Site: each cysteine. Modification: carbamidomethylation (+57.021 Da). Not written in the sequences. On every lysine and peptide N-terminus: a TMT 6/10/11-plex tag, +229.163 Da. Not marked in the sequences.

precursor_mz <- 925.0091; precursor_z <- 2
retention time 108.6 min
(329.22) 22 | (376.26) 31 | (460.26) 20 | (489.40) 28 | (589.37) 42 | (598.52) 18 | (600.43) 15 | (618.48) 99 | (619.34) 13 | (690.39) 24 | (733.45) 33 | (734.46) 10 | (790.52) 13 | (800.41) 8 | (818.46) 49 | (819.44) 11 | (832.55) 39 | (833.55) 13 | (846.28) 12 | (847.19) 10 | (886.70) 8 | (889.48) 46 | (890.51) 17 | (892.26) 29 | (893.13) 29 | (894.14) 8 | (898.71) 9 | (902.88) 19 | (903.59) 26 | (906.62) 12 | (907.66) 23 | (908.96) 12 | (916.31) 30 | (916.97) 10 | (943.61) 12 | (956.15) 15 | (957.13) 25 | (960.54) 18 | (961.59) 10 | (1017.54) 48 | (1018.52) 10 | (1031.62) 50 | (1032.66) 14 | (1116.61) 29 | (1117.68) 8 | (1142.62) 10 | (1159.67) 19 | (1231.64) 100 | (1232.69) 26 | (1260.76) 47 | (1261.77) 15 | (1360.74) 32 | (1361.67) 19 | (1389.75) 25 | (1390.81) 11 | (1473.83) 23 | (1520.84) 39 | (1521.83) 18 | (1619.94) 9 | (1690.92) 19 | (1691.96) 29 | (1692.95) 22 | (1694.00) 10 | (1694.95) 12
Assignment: VMETQAQVDELK
How sure: confident, 99%
PTMs: only the fixed ones
Precursor error: -1.7 ppm
Protein's organism: Homo sapiens
Explained peaks: 329.22 -> b1+; 376.26 -> y1+; 460.26 -> b2+; 489.40 -> y2+; 589.37 -> b3+; 600.43 -> y3-H2O+; 618.48 -> y3+; 619.34 -> y3+ 13C; 690.39 -> b4+; 733.45 -> y4+; 734.46 -> y4+ 13C; 790.52 -> a5+; 800.41 -> b5-H2O+; 818.46 -> b5+; 819.44 -> b5+ 13C; 832.55 -> y5+; 833.55 -> y5+ 13C; 889.48 -> b6+; 890.51 -> b6+ 13C; 916.31 -> parent-H2O++; 960.54 -> y6+; 961.59 -> y6+ 13C; 1017.54 -> b7+; 1018.52 -> b7+ 13C; 1031.62 -> y7+; 1032.66 -> y7+ 13C; 1116.61 -> b8+; 1117.68 -> b8+ 13C; 1142.62 -> y8-NH3+; 1159.67 -> y8+; 1231.64 -> b9+; 1232.69 -> b9+ 13C; 1260.76 -> y9+; 1261.77 -> y9+ 13C; 1360.74 -> b10+; 1361.67 -> b10+ 13C; 1389.75 -> y10+; 1390.81 -> y10+ 13C; 1473.83 -> b11+; 1520.84 -> y11+; 1521.83 -> y11+ 13C

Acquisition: Sample species: Homo sapiens. Protease for the digest: trypsin. Instrument and fragmentation method: Orbitrap Fusion, CID. Fragment m/z values are accurate only to about 0.5.